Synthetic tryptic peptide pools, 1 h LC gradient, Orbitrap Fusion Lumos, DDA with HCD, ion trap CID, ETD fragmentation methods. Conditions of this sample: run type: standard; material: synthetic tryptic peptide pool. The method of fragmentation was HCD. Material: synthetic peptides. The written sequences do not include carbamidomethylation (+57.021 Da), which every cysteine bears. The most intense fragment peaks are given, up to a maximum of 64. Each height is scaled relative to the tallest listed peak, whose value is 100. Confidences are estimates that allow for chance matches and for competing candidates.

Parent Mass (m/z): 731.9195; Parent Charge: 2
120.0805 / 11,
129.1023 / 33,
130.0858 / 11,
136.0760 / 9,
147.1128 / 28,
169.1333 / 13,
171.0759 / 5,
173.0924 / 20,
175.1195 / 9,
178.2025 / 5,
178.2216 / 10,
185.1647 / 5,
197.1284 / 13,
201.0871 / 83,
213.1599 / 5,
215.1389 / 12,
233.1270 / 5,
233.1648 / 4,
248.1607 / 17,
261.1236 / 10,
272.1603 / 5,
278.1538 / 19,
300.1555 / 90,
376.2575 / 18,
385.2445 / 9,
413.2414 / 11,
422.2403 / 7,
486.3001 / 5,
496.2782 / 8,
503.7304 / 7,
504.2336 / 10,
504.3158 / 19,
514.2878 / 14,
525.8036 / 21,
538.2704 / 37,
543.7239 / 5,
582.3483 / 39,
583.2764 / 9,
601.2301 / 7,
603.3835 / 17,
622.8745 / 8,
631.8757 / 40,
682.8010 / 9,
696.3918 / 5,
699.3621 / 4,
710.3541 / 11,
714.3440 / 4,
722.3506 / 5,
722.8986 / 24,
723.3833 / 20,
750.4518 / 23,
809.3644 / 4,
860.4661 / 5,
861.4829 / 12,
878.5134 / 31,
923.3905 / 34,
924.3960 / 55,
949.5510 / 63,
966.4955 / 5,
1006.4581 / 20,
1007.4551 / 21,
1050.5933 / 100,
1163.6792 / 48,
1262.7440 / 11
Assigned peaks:
147.1128 y1 +K
248.1607 y2 +T
376.2575 y3 +K
504.3158 y4 +Q
603.3835 y5 +V
750.4518 y6 +F
878.5134 y7 +Q
949.5510 y8 +A
1050.5933 y9 +T
525.8036 y9++
1163.6792 y10 +L
582.3483 y10++
1262.7440 y11 +V
631.8757 y11++
696.3918 y12++ +E
201.0871 b2 +AE
300.1555 b3 +V
413.2414 b4 +L
514.2878 b5 +T
860.4661 b8 +AQF
129.1023 y1-H2O
130.0858 y1-NH3
486.3001 y4-H2O
861.4829 y7-NH3
622.8745 y11-H2O++
496.2782 b5-H2O
173.0924 a2
272.1603 a3
385.2445 a4
185.1647 int VL-CO
197.1284 int LT-H2O
213.1599 int VL
215.1389 int LT
120.0805 Imm-F
Candidate sequences:
1. AEVLTAQFVQKTK - 99%
Elemental formula: C66H111N17O20 | Calculated monoisotopic mass: 1461.8191 Da | Precursor mass error: +3.6 ppm | Bonds covered: 12 of 12 | Termini: one end was not made by the enzyme